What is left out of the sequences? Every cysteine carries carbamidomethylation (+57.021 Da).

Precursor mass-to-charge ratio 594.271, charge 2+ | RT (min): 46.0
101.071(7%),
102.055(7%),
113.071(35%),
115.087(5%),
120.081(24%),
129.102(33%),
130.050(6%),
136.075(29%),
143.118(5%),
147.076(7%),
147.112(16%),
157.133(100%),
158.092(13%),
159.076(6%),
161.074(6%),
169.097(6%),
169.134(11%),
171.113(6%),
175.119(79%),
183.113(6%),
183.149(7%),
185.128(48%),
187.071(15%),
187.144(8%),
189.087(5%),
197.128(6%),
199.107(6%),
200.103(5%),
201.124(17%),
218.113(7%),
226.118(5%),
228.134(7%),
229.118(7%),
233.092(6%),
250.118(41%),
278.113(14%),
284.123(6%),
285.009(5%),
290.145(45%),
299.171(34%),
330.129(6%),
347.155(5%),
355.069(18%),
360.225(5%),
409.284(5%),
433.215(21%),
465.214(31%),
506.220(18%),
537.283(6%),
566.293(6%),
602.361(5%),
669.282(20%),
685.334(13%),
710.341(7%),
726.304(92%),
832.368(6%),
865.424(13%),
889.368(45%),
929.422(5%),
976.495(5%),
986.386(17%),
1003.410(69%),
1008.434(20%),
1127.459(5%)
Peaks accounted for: 175.12 -> y1 +R, 290.15 -> y2 +D, 506.22 -> y4 +TD, 669.28 -> y5 +Y, 726.30 -> y6 +G, 889.37 -> y7 +Y, 1003.41 -> y8 +N, 185.13 -> b2 +AI, 299.17 -> b3 +N, 158.09 -> y1-NH3, 986.39 -> y8-NH3, 157.13 -> a2, 228.13 -> IN internal, 250.12 -> NY-CO internal, 278.11 -> NY internal, 136.08 -> Y immonium
Best match: AINYGYTDDR (99%)
PTMs: none | Elemental formula: C51H74N14O19 | Monoisotopic mass: 1186.5255 Da | Share of listed intensity explained: 59% | Neutral mass: 1186.527 Da | Residues whose order the peaks leave open: A1-I2, T7-D8

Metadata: Peptides were generated by digestion with trypsin. Measurements were performed with Q Exactive HF as the instrument.